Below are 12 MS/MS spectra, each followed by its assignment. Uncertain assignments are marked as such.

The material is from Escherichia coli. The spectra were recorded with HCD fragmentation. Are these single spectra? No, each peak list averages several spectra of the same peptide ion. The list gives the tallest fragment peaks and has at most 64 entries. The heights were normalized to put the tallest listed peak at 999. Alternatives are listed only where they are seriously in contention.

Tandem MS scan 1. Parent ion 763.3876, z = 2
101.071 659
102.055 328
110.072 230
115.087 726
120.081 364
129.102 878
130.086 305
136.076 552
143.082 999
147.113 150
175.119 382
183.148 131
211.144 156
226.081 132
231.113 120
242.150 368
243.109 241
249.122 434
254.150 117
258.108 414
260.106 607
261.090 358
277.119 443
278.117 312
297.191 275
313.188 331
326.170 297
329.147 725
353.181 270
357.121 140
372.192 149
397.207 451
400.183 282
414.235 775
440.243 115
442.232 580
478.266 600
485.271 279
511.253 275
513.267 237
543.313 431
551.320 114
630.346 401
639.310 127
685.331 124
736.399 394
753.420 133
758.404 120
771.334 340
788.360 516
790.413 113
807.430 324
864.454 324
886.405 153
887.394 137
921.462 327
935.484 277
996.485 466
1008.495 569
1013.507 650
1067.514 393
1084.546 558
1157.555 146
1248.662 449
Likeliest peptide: AAEGIAPKPLDANQM
Confidence: highly likely, 90%
Elemental formula: C65H108N18O22S
Calculated mass: 1524.7606 Da
Matched intensity: 54%
Ions assigned: 101.07 -> Q immonium | 102.06 -> E immonium | 115.09 -> a_2 | 143.08 -> b_2 | 242.15 -> internal GIA | 258.11 -> internal AEG | 260.11 -> y_2-H2O | 261.09 -> y_2-NH3 | 278.12 -> y_2 | 297.19 -> internal APK | 326.17 -> internal PLD | 329.15 -> b_4 | 397.21 -> internal PLDA | 414.24 -> a_5 | 442.23 -> b_5 | 485.27 -> a_6 | 511.25 -> internal PLDAN | 513.27 -> b_6 | 551.32 -> internal PKPLD | 639.31 -> internal PLDANQ | 771.33 -> y_7-NH3 | 788.36 -> y_7 | 996.49 -> y_9-NH3 | 1013.51 -> y_9 | 1067.51 -> y_10-NH3 | 1084.55 -> y_10 | 1248.66 -> b_13

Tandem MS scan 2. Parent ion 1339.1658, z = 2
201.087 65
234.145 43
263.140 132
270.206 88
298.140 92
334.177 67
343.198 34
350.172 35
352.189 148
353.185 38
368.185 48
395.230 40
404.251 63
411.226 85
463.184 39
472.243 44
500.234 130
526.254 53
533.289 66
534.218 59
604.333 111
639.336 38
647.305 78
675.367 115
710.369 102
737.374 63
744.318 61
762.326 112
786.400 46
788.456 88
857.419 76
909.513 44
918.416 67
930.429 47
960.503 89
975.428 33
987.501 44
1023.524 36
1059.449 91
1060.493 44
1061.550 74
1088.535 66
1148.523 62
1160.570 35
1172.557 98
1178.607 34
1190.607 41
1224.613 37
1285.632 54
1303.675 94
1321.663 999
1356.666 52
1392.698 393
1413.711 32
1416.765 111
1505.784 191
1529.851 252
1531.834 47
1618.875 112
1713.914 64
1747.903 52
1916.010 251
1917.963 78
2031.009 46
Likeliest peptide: ADLAEFDPAELLAPYTGDIAAEGISK
Confidence: almost certain, 99%
Elemental formula: C120H185N27O42
Calculated mass: 2676.3170 Da
Matched intensity: 64%
Ions assigned: 201.09 -> internal AE | 234.15 -> y_2 | 298.14 -> internal PAE | 353.19 -> b_4-H2O | 404.25 -> y_4 | 411.23 -> internal PAEL | 463.18 -> internal AEFD | 472.24 -> a_5 | 500.23 -> b_5 | 533.29 -> y_5 | 534.22 -> internal PYTGD | 604.33 -> y_6 | 647.31 -> b_6 | 675.37 -> y_7 | 744.32 -> b_7-H2O | 762.33 -> b_7 | 788.46 -> y_8 | 930.43 -> b_9 | 960.50 -> y_10 | 1059.45 -> b_10 | 1061.55 -> y_11 | 1172.56 -> b_11 | 1224.61 -> y_12 | 1285.63 -> b_12 | 1321.66 -> y_13 | 1356.67 -> b_13 | 1392.70 -> y_14 | 1505.78 -> y_15 | 1618.88 -> y_16 | 1747.90 -> y_17 | 1916.01 -> y_19 | 2031.01 -> y_20

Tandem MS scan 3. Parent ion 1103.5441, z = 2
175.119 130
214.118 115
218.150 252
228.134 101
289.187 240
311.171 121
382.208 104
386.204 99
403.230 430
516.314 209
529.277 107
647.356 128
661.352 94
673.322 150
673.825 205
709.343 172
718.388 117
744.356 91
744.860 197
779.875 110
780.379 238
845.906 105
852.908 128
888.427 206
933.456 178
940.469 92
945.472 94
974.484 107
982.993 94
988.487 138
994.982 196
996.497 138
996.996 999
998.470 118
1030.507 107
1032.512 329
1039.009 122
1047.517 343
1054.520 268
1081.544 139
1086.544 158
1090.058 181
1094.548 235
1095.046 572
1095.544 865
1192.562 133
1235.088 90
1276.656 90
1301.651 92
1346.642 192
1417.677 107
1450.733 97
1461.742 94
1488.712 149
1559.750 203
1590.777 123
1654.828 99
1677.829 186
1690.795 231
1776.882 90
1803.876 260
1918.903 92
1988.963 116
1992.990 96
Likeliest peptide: AAAPAFSEESIRDAAAMIN(+0.98)AAK
Confidence: more likely than not, 65%
Runners-up: AAAPAFSEESIR(+0.98)DAAAMINAAK [less likely, 35%]
Ions assigned, taking the likeliest candidate: 214.12 -> b_3 | 218.15 -> y_2 | 289.19 -> y_3 | 311.17 -> b_4 | 382.21 -> b_5 | 386.20 -> y_4-H2O | 529.28 -> b_6 | 673.32 -> b_13++ | 673.83 -> b_13++ M+1 | 744.36 -> b_15++ | 779.88 -> b_16++ | 988.49 -> y_19-NH3++ | 994.98 -> b_20++ | 997.00 -> y_19++ | 1030.51 -> b_21++ | 1032.51 -> y_20++ | 1094.55 -> parent-H2O++ | 1095.05 -> parent-NH3++ | 1095.54 -> parent-NH3++ M+1 | 1461.74 -> y_14 | 1590.78 -> y_15 | 1677.83 -> y_16 | 1988.96 -> b_20 | 1992.99 -> y_19

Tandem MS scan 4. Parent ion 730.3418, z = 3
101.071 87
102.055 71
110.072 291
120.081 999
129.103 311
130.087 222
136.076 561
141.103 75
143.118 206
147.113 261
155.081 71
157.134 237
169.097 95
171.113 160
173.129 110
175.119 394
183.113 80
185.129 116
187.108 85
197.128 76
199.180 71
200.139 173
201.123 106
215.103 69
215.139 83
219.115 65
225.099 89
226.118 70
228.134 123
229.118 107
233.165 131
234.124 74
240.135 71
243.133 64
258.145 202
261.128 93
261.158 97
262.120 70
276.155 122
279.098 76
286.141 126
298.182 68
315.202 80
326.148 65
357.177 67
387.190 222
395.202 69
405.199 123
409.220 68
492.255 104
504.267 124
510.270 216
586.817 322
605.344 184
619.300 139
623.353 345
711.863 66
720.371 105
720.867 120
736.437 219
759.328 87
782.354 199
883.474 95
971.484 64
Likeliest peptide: ALSHTLLM(+15.99)FDN(+0.98)FYDVEEK
Confidence: almost certain, 99%
Elemental formula: C99H145N21O33S
Calculated mass: 2188.0034 Da
Matched intensity: 66%
Ions assigned: 102.06 -> E immonium | 110.07 -> H immonium | 120.08 -> F immonium | 129.10 -> y_1-H2O | 130.09 -> y_1-NH3 | 136.08 -> Y immonium | 147.11 -> y_1 | 157.13 -> a_2 | 173.13 -> internal LS-CO | 183.11 -> internal LS-H2O | 185.13 -> b_2 | 187.11 -> internal DV-CO | 197.13 -> internal TL-H2O | 201.12 -> internal LS | 215.10 -> internal DV | 215.14 -> internal TL | 225.10 -> internal SH | 229.12 -> internal VE | 258.15 -> y_2-H2O | 261.13 -> internal LM(+15.99) | 276.16 -> y_2 | 279.10 -> internal YD | 326.15 -> internal SHT | 387.19 -> y_3-H2O | 405.20 -> y_3 | 409.22 -> b_4 | 492.26 -> b_5-H2O | 504.27 -> y_4 | 510.27 -> b_5 | 605.34 -> b_6-H2O | 619.30 -> y_5 | 623.35 -> b_6 | 736.44 -> b_7 | 782.35 -> y_6 | 883.47 -> b_8

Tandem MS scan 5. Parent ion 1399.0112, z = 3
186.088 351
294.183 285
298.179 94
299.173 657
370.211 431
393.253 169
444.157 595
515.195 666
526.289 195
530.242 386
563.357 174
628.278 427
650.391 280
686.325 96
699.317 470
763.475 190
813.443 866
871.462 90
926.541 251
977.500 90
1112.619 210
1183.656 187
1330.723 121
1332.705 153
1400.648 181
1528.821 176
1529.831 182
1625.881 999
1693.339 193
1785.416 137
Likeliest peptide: ANIAC(+57.02)PSILDYSILNDNDSMFNTPPTFAWYLSGLVFK
Confidence: highly likely, 90%
Elemental formula: C193H284N44O57S2
Calculated mass: 4194.0118 Da
Matched intensity: 67%
Ions assigned: 186.09 -> b_2 | 294.18 -> y_2 | 298.18 -> internal PSI | 299.17 -> b_3 | 370.21 -> b_4 | 393.25 -> y_3 | 526.29 -> internal PSILD | 530.24 -> b_5 | 563.36 -> y_5 | 650.39 -> y_6 | 763.48 -> y_7 | 813.44 -> y_14++ | 926.54 -> y_8 | 1112.62 -> y_9 | 1183.66 -> y_10 | 1330.72 -> y_11 | 1528.82 -> y_13 | 1529.83 -> y_13 M+1 | 1625.88 -> y_14

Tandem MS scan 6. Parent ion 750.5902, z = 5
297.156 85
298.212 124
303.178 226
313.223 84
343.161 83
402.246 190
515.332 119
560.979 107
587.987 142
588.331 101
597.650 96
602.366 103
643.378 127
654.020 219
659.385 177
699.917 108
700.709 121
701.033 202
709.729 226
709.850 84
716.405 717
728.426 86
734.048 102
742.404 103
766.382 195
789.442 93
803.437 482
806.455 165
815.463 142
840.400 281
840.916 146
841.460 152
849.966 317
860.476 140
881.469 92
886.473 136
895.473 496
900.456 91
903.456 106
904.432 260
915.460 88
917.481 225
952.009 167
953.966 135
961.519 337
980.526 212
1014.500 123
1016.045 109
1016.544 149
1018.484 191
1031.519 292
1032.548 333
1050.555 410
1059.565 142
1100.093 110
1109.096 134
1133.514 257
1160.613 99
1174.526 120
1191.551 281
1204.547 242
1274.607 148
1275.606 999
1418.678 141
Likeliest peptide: ALKPLGREPHSVIGSSC(+57.02)IGASVIGGIC(+57.02)N(+0.98)NSGGSLVQR
Confidence: highly likely, 95%
Elemental formula: C157H266N50O52S2
Calculated mass: 3747.9149 Da
Matched intensity: 45%
Ions assigned: 303.18 -> y_2 | 313.22 -> b_3 | 402.25 -> y_3 | 515.33 -> y_4 | 602.37 -> y_5 | 643.38 -> b_12++ | 654.02 -> b_19+++ | 659.39 -> y_6 | 699.92 -> b_13++ | 716.41 -> y_7 | 728.43 -> b_14++ | 803.44 -> y_8 | 806.46 -> b_16-H2O++ | 815.46 -> b_16++ | 886.47 -> b_17-H2O++ | 895.47 -> b_17++ | 900.46 -> y_9-NH3 | 917.48 -> y_9 | 952.01 -> b_18++ | 980.53 -> b_19++ | 1014.50 -> y_10-H2O | 1016.05 -> b_20++ | 1016.54 -> b_20++ M+1 | 1050.56 -> b_21-H2O++ | 1059.57 -> b_21++ | 1100.09 -> b_22-H2O++ | 1109.10 -> b_22++ | 1174.53 -> y_11-H2O

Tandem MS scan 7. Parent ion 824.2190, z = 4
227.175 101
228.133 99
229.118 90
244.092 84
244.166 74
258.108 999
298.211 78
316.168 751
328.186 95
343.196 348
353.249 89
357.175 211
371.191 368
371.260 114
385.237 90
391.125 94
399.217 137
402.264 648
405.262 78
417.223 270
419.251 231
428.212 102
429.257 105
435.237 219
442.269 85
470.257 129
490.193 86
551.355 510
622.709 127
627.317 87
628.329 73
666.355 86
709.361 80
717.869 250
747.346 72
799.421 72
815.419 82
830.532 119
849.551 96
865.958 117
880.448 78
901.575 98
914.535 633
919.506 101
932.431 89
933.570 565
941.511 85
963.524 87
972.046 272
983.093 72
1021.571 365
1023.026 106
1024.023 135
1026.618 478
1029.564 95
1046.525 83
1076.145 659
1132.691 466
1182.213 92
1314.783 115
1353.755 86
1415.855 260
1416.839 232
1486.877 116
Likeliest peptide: AADIVADAGM(+15.99)VIVSVPIHVTEQVIGKLPPLPK
Confidence: about even, 50%
Runners-up: AADIVSDAGMVIVSVPIHVTEQVIGKLPPLPK [about even, 40%]
Ions assigned, taking the likeliest candidate: 244.09 -> internal DAG | 244.17 -> y_2 | 258.11 -> b_3 | 328.19 -> internal DIV | 343.20 -> a_4 | 357.18 -> internal EQV | 371.19 -> b_4 | 391.13 -> internal DAGM(+15.99) | 399.22 -> internal ADIV | 442.27 -> a_5 | 470.26 -> b_5 | 551.36 -> y_5 | 622.71 -> y_17+++ | 709.36 -> b_8-H2O | 849.55 -> y_8 | 933.57 -> y_17++ | 983.09 -> y_18++ | 1026.62 -> y_19++ | 1076.15 -> y_20++ | 1132.69 -> y_21++ | 1182.21 -> y_22++

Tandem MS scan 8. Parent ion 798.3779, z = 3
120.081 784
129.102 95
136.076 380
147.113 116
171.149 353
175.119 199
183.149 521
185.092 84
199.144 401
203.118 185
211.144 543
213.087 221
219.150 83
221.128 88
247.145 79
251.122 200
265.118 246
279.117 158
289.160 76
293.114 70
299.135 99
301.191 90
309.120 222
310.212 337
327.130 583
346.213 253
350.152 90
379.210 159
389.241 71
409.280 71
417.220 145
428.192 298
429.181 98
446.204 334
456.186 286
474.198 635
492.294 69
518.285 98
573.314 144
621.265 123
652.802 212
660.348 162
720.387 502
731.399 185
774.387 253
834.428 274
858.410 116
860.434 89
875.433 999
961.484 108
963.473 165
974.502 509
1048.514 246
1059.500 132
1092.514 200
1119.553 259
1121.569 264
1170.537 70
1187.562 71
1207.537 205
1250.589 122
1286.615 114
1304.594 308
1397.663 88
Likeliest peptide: ANLVGGERYEPDEENPMLGFR
Confidence: highly likely, 90%
Elemental formula: C103H157N29O35S
Calculated mass: 2392.1118 Da
Matched intensity: 23%
Ions assigned: 120.08 -> F immonium | 136.08 -> Y immonium | 175.12 -> y_1 | 379.21 -> y_3 | 492.29 -> y_4 | 652.80 -> y_11++ | 720.39 -> y_6 | 834.43 -> y_7 | 963.47 -> y_8 | 1092.51 -> y_9 | 1207.54 -> y_10 | 1304.59 -> y_11

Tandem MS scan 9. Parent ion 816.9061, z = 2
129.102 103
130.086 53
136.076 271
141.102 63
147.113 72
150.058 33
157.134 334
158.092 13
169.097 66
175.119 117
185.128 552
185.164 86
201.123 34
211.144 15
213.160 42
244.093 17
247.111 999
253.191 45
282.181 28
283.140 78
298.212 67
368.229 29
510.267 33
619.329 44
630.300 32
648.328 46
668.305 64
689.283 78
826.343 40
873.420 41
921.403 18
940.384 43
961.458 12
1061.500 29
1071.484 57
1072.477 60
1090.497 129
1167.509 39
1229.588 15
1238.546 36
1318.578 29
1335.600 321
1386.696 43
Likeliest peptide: AIIPANINHPESEPM
Confidence: almost certain, 99%
Elemental formula: C71H113N19O23S
Calculated mass: 1631.7977 Da
Matched intensity: 68%
Ions assigned: 141.10 -> internal PA-CO | 150.06 -> y_1 | 157.13 -> a_2 | 169.10 -> internal PA | 185.13 -> b_2 | 211.14 -> internal IP | 247.11 -> y_2 | 282.18 -> internal IPA | 283.14 -> internal PAN | 298.21 -> b_3 | 510.27 -> internal PANIN | 668.31 -> y_12++ | 689.28 -> y_6 | 826.34 -> y_7 | 940.38 -> y_8 | 1167.51 -> y_10 | 1238.55 -> y_11 | 1318.58 -> y_12-NH3 | 1335.60 -> y_12 | 1386.70 -> b_13

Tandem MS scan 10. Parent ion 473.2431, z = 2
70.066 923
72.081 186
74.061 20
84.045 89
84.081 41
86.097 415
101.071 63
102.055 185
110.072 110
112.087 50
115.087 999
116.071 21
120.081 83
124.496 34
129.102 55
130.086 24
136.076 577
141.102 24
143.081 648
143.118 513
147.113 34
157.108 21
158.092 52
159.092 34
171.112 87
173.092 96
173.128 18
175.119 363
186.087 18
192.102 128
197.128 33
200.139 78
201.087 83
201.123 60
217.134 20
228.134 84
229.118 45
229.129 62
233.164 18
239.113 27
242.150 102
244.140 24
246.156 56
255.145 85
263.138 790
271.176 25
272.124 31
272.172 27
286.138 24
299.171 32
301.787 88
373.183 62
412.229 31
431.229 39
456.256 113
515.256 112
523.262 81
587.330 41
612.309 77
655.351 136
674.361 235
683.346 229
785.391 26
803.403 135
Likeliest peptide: AAESRPAPF
Confidence: almost certain, 99%
Elemental formula: C42H64N12O13
Calculated mass: 944.4716 Da
Matched intensity: 57%
Ions assigned: 70.07 -> P immonium | 84.05 -> E-H2O immonium | 102.06 -> E immonium | 112.09 -> R-NH3 immonium | 115.09 -> a_2 | 120.08 -> F immonium | 143.08 -> b_2 | 173.09 -> internal AE-CO | 201.09 -> internal AE | 244.14 -> internal SR | 263.14 -> y_2 | 272.12 -> b_3 | 373.18 -> internal ESR | 412.23 -> internal SRPA | 431.23 -> y_4 | 515.26 -> b_5 | 587.33 -> y_5 | 612.31 -> b_6 | 655.35 -> a_7 | 674.36 -> y_6 | 683.35 -> b_7 | 785.39 -> y_7-H2O | 803.40 -> y_7

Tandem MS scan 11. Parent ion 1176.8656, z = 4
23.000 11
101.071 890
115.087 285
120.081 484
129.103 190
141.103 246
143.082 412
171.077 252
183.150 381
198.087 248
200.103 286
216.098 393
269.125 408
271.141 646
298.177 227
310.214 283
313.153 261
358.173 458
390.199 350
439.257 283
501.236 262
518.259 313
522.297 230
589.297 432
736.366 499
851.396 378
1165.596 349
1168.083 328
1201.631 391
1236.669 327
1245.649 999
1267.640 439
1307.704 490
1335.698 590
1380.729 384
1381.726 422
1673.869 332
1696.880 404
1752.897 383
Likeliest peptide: AAQSPLVETVFVAPGNAGTALEPALQNVDIGVTDIPALLDFAQNEK
Confidence: about even, 60%
Ions assigned: 101.07 -> Q immonium | 115.09 -> a_2 | 120.08 -> F immonium | 129.10 -> y_1-H2O | 143.08 -> b_2 | 269.13 -> internal PGN | 271.14 -> b_3 | 298.18 -> internal SPL | 310.21 -> internal PLV | 313.15 -> internal QSP | 358.17 -> b_4 | 390.20 -> y_3 | 439.26 -> internal PLVE | 501.24 -> y_4-NH3 | 518.26 -> y_4 | 589.30 -> y_5 | 736.37 -> y_6 | 851.40 -> y_7 | 1245.65 -> y_11 | 1673.87 -> y_15

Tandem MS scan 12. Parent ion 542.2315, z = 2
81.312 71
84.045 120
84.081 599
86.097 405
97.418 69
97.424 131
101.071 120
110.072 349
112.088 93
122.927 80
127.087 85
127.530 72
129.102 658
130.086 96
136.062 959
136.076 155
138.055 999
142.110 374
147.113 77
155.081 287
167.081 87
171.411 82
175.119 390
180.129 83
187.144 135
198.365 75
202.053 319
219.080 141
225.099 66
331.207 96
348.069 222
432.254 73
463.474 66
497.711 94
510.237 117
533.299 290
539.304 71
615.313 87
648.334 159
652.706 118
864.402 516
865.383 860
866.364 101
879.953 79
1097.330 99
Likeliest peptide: AM(+15.99)GC(+57.02)N(+0.98)TTGVR
Confidence: almost certain, 99%
Elemental formula: C40H70N14O17S2
Calculated mass: 1082.4485 Da
Matched intensity: 25%
Ions assigned: 112.09 -> R-NH3 immonium | 155.08 -> b_2-CH4SO | 175.12 -> y_1 | 219.08 -> b_2 | 331.21 -> y_3 | 432.25 -> y_4 | 497.71 -> y_9-H2O++ | 510.24 -> parent-CH4SO++ | 533.30 -> y_5 | 648.33 -> y_6 | 865.38 -> y_8